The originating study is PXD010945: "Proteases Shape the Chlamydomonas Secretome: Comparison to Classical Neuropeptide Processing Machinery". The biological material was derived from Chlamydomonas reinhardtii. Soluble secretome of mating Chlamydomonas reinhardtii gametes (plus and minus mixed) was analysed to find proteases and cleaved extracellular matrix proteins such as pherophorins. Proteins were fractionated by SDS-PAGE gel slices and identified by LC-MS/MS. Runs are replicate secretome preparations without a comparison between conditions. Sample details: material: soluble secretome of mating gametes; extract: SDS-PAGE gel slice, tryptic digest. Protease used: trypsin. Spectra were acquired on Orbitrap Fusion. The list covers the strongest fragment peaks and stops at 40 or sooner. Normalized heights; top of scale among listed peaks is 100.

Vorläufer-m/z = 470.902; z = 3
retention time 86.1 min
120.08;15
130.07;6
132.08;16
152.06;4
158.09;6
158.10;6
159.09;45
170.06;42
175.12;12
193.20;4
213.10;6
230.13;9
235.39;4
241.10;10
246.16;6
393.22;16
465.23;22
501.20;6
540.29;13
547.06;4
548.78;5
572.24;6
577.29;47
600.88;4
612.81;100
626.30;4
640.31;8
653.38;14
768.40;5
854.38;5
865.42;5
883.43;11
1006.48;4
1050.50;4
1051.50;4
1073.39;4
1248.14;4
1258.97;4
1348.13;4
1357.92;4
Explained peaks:
* 120.08 = imm F
* 158.09 = y1-NH3
* 159.09 = imm W
* 175.12 = y1
* 230.13 = a2
* 246.16 = y2
* 393.22 = y3
* 465.23 = precursor-NH3 3+
* 540.29 = y4
* 548.78 = y9 2+
* 577.29 = y10 2+
* 612.81 = y11 2+
* 653.38 = y5
* 768.40 = y6
* 854.38 = b8-NH3
* 865.42 = y7-H2O
* 883.43 = y7
Possible peptides: {"WAGGRDDLFFAR": "99%"}
Modified residues: none; Calculated monoisotopic mass: 1409.6840 Da; Intensity explained: 67%; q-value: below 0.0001; Protein's organism: Chlamydomonas reinhardtii; Measured neutral mass: 1409.684 Da; Order not fixed by the main ion series: G4-R5